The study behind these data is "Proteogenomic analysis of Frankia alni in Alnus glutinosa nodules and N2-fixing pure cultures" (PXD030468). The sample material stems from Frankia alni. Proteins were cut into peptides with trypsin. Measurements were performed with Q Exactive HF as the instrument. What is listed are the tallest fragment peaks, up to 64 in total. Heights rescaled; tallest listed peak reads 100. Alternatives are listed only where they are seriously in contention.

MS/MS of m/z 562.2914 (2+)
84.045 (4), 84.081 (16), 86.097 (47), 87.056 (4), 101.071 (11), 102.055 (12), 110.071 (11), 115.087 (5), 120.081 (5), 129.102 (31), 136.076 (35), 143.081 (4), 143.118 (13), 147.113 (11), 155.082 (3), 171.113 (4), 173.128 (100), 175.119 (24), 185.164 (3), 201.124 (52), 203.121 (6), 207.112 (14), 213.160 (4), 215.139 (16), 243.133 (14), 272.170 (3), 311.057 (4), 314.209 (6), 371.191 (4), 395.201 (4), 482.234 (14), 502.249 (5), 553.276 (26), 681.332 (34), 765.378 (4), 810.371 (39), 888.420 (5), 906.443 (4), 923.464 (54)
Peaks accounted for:
  84.045 imm. E-H2O
  86.097 imm. L/I
  101.071 imm. Q
  102.055 imm. E
  136.076 imm. Y
  173.128 a2
  175.119 y1
  185.164 int. VL-CO
  201.124 b2
  213.160 int. VL
  215.139 int. LE-CO
  243.133 int. LE
  314.209 b3
  371.191 int. LEQ
  395.201 y3
  482.234 y4
  553.276 y5
  681.332 y6
  810.371 y7
  906.443 y8-NH3
  923.464 y8
Candidate: TVLEQASGYR
Match confidence: 0.99
Modifications: none
Chemical formula: C48H78N14O17
Monoisotopic mass: 1122.5669 Da
Precursor mass error: +1.2 ppm
Share of listed intensity explained: 77%
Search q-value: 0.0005
Protein match: Large ribosomal subunit protein bL20 (rplT, Q0RFA0)
Organism: Frankia alni
Order taken from the database: T1-V2, G8-Y9